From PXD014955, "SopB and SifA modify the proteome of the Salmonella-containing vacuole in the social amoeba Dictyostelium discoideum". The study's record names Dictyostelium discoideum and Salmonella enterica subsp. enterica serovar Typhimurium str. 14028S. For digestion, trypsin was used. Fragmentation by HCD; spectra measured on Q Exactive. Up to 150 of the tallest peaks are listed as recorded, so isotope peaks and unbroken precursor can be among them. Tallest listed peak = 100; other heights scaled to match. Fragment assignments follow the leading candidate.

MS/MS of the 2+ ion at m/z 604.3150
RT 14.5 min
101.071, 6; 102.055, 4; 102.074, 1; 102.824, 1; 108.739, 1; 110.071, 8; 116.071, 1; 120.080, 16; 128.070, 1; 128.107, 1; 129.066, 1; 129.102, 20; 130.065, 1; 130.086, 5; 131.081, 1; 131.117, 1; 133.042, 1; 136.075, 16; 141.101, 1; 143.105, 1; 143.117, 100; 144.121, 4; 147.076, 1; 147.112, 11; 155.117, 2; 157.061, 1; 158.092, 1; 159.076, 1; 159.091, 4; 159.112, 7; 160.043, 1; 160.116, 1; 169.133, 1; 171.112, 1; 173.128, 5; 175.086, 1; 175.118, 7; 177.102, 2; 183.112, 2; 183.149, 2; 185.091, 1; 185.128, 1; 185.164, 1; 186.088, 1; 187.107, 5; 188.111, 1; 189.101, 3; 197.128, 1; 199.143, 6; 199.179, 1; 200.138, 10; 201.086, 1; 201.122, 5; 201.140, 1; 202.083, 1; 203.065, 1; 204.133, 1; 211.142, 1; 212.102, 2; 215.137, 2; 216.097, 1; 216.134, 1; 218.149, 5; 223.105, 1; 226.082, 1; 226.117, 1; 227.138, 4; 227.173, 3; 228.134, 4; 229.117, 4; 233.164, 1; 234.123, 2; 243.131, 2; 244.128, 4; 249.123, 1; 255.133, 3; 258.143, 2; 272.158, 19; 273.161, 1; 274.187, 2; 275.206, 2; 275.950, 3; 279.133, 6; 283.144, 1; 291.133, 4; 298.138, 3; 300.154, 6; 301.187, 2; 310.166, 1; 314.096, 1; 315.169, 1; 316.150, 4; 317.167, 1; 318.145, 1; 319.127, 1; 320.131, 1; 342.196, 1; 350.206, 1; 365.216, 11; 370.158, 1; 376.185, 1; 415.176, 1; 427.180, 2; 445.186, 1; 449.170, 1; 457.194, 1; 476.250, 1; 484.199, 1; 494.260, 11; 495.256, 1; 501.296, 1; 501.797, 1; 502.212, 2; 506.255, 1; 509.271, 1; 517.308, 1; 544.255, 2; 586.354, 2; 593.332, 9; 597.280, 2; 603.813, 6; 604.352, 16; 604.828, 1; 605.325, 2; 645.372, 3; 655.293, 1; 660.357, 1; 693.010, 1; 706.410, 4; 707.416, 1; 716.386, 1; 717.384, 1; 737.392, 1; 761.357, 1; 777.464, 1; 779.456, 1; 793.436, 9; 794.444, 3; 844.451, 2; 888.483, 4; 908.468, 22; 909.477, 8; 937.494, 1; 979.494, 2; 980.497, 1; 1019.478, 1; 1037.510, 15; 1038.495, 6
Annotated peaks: 102.055 immonium E; 120.080 immonium F; 129.102 y1-H2O; 130.086 y1-NH3; 143.117 a1; 144.121 a1 M+1; 147.112 y1; 171.112 b1; 200.138 y2-H2O; 201.122 y2-NH3; 201.140 y2-H2O M+1; 203.065 int. DS; 218.149 y2; 229.117 int. VE; 272.158 a2; 273.161 a2 M+1; 298.138 int. DSL-H2O; 300.154 b2; 316.150 int. DSL; 365.216 y3; 376.185 int. VEF; 415.176 b3; 476.250 y4-H2O; 484.199 b4-H2O; 494.260 y4; 502.212 b4; 593.332 y5; 597.280 b5-H2O; 706.410 y6; 707.416 y6 M+1; 793.436 y7; 794.444 y7 M+1; 908.468 y8; 909.477 y8 M+1; 1037.510 y9
Sequence: [+57.0215]-IEDSLVEFAK
Confidence: 0.90
Molecular formula: C54H86N12O19
Monoisotopic mass: 1206.6132 Da
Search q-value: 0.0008
Protein match: Alpha-actinin A (abpA, P05095)
Taxon: Dictyostelium discoideum
Precursor neutral mass: 1206.615 Da